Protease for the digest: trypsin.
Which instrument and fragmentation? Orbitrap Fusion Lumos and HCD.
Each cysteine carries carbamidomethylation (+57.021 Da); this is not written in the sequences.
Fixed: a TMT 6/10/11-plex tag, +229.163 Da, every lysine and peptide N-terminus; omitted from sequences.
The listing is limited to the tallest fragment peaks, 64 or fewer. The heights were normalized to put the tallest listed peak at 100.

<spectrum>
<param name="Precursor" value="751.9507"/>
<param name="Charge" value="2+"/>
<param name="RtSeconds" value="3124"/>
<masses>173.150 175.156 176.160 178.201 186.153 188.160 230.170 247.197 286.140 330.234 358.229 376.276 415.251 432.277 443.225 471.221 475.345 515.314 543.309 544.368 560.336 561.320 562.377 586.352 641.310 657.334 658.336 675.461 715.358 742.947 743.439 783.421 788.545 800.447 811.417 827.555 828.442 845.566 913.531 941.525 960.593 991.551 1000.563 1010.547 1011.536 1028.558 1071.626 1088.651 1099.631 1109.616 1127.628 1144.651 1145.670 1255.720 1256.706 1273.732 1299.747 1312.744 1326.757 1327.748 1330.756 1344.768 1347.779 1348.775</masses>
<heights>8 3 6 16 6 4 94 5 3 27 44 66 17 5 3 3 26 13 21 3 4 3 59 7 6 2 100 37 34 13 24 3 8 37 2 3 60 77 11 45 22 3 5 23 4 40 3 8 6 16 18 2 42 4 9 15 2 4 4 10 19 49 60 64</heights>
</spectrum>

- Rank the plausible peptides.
  QGQDGLLSVK - 99%

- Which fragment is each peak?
  230.170: tag ion; 286.140: int. DGL; 330.234: a(1); 358.229: b(1); 376.276: y(1); 415.251: b(2); 475.345: y(2); 515.314: a(3); 543.309: b(3); 544.368: y(3)-H2O; 562.377: y(3); 641.310: b(4)-NH3; 658.336: b(4); 675.461: y(4); 715.358: b(5); 742.947: precursor-H2O²⁺; 743.439: precursor-NH3²⁺; 788.545: y(5); 800.447: a(6); 811.417: b(6)-NH3; 827.555: y(6)-H2O; 828.442: b(6); 845.566: y(6); 913.531: a(7); 941.525: b(7); 960.593: y(7); 1000.563: a(8); 1010.547: b(8)-H2O; 1011.536: b(8)-NH3; 1028.558: b(8); 1071.626: y(8)-NH3; 1088.651: y(8); 1099.631: a(9); 1109.616: b(9)-H2O; 1127.628: b(9); 1145.670: y(9)

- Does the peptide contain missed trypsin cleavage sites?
  None present.